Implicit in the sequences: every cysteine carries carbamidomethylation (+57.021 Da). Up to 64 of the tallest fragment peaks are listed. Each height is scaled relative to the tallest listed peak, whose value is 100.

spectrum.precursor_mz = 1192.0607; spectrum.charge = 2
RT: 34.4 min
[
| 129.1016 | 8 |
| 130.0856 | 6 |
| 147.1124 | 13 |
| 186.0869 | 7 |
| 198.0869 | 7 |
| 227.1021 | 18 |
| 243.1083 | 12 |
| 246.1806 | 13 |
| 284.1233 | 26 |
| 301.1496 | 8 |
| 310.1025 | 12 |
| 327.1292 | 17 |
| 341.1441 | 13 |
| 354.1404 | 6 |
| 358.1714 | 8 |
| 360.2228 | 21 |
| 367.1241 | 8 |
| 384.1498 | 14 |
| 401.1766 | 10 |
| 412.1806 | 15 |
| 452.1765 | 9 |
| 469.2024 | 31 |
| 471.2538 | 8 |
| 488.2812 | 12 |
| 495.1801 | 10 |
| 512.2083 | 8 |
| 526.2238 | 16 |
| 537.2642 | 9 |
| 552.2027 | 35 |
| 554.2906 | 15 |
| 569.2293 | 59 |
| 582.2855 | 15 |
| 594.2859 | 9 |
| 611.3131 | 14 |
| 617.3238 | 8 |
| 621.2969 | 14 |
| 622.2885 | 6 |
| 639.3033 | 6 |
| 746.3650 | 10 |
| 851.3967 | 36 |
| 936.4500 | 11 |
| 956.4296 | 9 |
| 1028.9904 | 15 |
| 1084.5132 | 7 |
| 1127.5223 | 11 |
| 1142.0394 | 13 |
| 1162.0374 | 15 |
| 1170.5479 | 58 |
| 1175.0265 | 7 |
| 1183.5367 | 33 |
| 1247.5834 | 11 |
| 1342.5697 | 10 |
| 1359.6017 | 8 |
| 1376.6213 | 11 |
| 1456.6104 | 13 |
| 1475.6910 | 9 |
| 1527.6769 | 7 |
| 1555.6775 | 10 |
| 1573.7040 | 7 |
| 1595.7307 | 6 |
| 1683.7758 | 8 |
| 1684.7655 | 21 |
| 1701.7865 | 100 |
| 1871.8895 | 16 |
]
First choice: [Carbamyl]-GPEGQGLPEVETREDEEQNVK
Est. probability: 90%
Other contenders: none found
Modifications: carbamylation on the N-terminus
Theoretical neutral mass: 2382.0935 Da
Error: +5.6 ppm
Precursor neutral mass: 2382.107 Da
Ions assigned: 147.1124 (y1), 246.1806 (y2), 360.2228 (y3), 488.2812 (y4), 617.3238 (y5), 746.3650 (y6), 1247.5834 (y10), 1376.6213 (y11), 1475.6910 (y12), 1701.7865 (y14), 851.3967 (y14^2+), 1871.8895 (y16), 936.4500 (y16^2+), 1028.9904 (y18^2+), 1142.0394 (y20^2+), 198.0869 (b2), 327.1292 (b3), 384.1498 (b4), 512.2083 (b5), 569.2293 (b6), 129.1016 (y1-H2O), 130.0856 (y1-NH3), 471.2538 (y4-NH3), 1359.6017 (y11-NH3), 1683.7758 (y14-H2O), 1684.7655 (y14-NH3), 1084.5132 (y19-H2O^2+), 495.1801 (b5-NH3), 552.2027 (b6-NH3), 1183.5367 (prec-NH3^2+), 186.0869 (internal GQ), 227.1021 (internal PE), 243.1083 (internal QN), 284.1233 (internal PEG), 401.1766 (internal RED), 412.1806 (internal PEGQ), 469.2024 (internal PEGQG), 582.2855 (internal PEGQGL)

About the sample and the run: Species: Homo sapiens. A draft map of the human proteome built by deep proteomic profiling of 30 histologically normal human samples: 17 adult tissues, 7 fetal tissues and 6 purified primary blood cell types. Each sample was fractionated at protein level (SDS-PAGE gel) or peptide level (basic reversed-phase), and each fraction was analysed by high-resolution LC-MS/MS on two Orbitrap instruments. The sample: clinical group: histologically normal; time: adult; material: monocytes; extract: basic reversed-phase peptide fractionation; method: basic reversed-phase fractionation, LTQ Orbitrap Elite; fraction: 08. Proteins were digested with trypsin. The data were collected using HCD fragmentation.